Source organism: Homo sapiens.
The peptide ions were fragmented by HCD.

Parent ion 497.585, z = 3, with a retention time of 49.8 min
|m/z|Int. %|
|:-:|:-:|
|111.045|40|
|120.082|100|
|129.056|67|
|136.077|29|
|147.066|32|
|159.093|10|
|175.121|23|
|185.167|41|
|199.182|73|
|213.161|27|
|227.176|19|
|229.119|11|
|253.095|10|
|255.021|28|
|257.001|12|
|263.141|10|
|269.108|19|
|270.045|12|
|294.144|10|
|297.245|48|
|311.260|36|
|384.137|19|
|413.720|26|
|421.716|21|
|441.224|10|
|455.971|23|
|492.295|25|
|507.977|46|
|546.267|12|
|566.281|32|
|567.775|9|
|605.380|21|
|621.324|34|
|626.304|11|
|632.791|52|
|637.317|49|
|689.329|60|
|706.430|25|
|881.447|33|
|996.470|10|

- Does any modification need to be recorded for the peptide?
  Yes, modified as follows: oxidation on M9.

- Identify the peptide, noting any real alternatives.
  {"IIMHDPFAM(+15.99)RPF": "confident, 99%"}

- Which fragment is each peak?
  {"120.082": "immonium F", "199.182": "a2", "689.329": "y11(2+)", "632.791": "y10(2+)", "637.317": "y5", "881.447": "y7", "566.281": "y4", "384.137": "MHD internal", "227.176": "b2", "996.470": "y8", "441.224": "y7(2+)", "263.141": "y2"}